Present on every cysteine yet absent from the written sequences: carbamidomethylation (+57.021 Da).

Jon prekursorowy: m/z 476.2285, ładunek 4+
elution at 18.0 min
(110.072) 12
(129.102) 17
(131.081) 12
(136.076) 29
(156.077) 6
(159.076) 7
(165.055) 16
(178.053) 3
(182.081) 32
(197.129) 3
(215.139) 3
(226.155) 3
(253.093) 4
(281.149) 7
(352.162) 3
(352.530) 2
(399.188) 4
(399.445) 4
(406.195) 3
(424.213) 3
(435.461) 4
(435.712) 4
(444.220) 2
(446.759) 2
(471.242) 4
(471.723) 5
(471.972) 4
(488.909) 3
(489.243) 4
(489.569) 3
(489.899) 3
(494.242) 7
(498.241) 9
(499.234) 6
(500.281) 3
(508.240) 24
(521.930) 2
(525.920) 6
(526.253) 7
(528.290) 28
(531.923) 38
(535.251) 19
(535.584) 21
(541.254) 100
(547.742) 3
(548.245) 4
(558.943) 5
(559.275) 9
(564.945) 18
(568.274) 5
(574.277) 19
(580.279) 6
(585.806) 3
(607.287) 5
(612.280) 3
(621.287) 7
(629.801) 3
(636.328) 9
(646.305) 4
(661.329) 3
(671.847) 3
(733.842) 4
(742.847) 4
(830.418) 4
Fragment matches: 110.072 -> imm(H), 136.076 -> imm(Y), 182.081 -> y1, 215.139 -> a2, 253.093 -> DH internal, 281.149 -> y2, 352.162 -> DHV internal, 444.220 -> y7++, 471.723 -> parent-H2O++++, 471.972 -> parent-NH3++++, 499.234 -> b9-H2O++, 508.240 -> b9++, 541.254 -> b14+++, 568.274 -> b5-NH3, 574.277 -> b15+++, 607.287 -> PEKDH internal, 612.280 -> b11-H2O++, 621.287 -> b11++, 661.329 -> y5, 733.842 -> b13-H2O++, 742.847 -> b13++
Assignment: EIREGRGCGPEKDHVY
Reliability: probable
Other contenders: none close
Elemental formula: C79H124N26O27S | Monoisotopic mass: 1900.8850 Da | Explained intensity: 47% | Bond coverage: 5 of 15 | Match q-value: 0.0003 | Protein: Succinate dehydrogenase [ubiquinone] flavoprotein subunit, mitochondrial (SDHA, P31040) | Taxon: Homo sapiens | Neutral mass: 1900.885 Da | Order not shown by the fragments: E1-G9, P10-E11, K12-D13

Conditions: Species of origin: Homo sapiens. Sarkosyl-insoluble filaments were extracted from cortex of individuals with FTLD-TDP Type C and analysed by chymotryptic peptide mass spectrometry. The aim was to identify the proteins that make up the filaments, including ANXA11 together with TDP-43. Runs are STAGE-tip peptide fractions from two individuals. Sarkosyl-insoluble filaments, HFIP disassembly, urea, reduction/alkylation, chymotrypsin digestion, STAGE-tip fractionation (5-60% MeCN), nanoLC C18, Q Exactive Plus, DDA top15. Proteins were cut into peptides with chymotrypsin. Instrument used: Q Exactive Plus. Fragmentation used: HCD.